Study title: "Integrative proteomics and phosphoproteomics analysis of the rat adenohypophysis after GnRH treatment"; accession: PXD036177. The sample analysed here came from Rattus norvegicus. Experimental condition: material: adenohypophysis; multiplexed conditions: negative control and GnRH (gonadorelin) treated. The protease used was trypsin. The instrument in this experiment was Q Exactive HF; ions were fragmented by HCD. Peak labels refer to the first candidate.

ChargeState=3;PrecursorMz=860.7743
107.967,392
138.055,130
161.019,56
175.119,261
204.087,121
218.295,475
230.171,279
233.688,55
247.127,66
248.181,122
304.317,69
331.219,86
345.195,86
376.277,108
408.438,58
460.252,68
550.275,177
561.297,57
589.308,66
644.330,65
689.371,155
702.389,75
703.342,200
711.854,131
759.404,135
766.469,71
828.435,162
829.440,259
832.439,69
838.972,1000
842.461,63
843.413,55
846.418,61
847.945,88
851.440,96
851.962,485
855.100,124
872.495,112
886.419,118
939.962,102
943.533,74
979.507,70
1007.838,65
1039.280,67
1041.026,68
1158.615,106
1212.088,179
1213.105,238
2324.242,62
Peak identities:
175.119 → y1 +R
886.419 → y7
550.275 → y9++ +GR
711.854 → y12++ +PPE
939.962 → y17++
331.219 → b1 +[TMT6plex]-T
460.252 → b2 +E
589.308 → b3 +E
702.389 → b4 +L
759.404 → b5 +G
872.495 → b6 +L
943.533 → b7 +A
1158.615 → b9 +SQ
847.945 → b14++
703.342 → y12-NH3++
855.100 → p-NH3+++
230.171 → intact tag
Hits: {"[TMT6plex]-TEELGLASQPPEGRPC[Carbamidomethyl]QPQTR": "99%"}
Modifications: a TMT 6/10/11-plex tag on the N-terminus and carbamidomethylation on C16; Chemical formula: C105[13C]4H179N32[15N]O37S; Share of listed intensity explained: 30%; Bonds covered: 11 of 20; Protein: Retinoic acid induced 1 (Rai1, A0A0G2K4G0); Protein's organism: Rattus norvegicus